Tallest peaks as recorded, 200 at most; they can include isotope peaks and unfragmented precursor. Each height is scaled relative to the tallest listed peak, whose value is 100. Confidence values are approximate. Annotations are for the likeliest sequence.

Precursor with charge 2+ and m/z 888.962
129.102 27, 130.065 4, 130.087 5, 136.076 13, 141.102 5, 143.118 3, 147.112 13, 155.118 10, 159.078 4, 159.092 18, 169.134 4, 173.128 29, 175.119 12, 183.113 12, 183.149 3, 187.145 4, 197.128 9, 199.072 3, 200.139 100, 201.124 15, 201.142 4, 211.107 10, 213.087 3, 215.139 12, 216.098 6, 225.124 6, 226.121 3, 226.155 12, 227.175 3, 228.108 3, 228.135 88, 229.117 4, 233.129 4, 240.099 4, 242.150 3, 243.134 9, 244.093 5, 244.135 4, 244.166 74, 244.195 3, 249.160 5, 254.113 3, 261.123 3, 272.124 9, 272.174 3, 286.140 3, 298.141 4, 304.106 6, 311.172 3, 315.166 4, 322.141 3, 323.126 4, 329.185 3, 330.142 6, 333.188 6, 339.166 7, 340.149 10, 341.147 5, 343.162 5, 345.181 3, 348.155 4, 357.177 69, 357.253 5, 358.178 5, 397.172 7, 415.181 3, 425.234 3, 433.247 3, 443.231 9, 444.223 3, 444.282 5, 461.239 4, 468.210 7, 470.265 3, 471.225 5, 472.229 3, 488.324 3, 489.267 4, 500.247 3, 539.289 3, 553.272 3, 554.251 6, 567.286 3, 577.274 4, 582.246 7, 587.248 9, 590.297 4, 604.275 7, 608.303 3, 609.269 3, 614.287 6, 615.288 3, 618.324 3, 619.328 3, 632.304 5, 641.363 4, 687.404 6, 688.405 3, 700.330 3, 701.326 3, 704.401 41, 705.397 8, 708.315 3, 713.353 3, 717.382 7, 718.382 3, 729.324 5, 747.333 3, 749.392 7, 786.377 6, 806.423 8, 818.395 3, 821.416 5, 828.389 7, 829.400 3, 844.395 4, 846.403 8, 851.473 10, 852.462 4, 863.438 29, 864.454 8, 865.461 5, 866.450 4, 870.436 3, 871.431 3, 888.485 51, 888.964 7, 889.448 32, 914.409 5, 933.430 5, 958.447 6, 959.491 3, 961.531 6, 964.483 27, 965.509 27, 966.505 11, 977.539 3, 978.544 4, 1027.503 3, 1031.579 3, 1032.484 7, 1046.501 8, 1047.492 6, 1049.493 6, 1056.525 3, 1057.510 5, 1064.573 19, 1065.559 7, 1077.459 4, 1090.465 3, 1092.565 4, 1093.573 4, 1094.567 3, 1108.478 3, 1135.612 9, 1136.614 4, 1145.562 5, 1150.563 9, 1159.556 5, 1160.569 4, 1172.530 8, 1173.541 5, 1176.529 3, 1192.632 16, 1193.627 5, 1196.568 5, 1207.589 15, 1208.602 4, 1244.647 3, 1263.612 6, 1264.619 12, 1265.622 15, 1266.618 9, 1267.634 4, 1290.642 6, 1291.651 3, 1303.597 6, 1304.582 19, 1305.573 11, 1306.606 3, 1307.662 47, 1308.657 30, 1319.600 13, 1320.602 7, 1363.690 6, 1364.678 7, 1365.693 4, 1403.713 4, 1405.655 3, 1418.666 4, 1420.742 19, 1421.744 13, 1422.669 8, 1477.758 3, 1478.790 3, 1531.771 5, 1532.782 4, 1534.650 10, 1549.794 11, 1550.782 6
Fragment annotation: y(1) 147.11; y(2) 244.17; y(3) 357.25; y(4) 444.28; y(6) 704.40; y(7) 851.47; y(8) 965.51; y(9) 1064.57; y(10) 1135.61; y(11) 1192.63; y(12) 1307.66; y(13) 1420.74; y(14) 1549.79; b(2) 228.14; b(3) 357.18; b(4) 470.27; b(7) 713.35; y(1)-H2O 129.10; y(1)-NH3 130.09; y(2)-H2O 226.16; y(12)-NH3 1290.64; y(13)-NH3 1403.71; y(14)-H2O 1531.77; b(2)-NH3 211.11; b(3)-H2O 339.17; b(3)-NH3 340.15; b(5)-H2O 567.29; a(2) 200.14; a(3) 329.19; precursor++ 888.96; int SI-CO 173.13; int SI-H2O 183.11; int SI 201.12; int IE-CO 215.14; int IE-H2O 225.12; int LN[+0.9840] 229.12; int PY-CO 233.13; int IE 243.13; int N[+0.9840]GA 244.09; int PY 261.12; int LN[+0.9840]G 286.14; int PYS-H2O 330.14; int N[+0.9840]GAV 343.16; int PYS 348.16; int ELN[+0.9840]G 415.18; int PYSI 461.24; Y immonium 136.08; a(2) isotope 201.14; int IE isotope 244.14; b(3) isotope 358.18; y(8) isotope 966.51; y(10) isotope 1136.61; y(11) isotope 1193.63; y(12)-NH3 isotope 1291.65; y(12) isotope 1308.66; y(13) isotope 1421.74; y(14)-H2O isotope 1532.78
Best candidate: NIELN[+0.9840]GAVNFPYSIPK (almost certain)
Modified residues: deamidation on N5
Elemental formula: C82H125N19O25
Calculated mass: 1775.9094 Da
Matched intensity: 50%
Cleavages seen: 13 of 15
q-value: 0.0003

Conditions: The sample analysed here came from Maribacter sp. MAR_2009_72. Sample details: strain: MAR_2009_72 (DSM 29384); material: cells; medium: HaHa_100V with 0.3 g/L casamino acids; treatment: galactose; dose: 2 g/L; time: harvest at OD600 0.25. The peptides come from proteins digested with trypsin. Fragmentation was carried out by HCD, with Q Exactive HF as the instrument.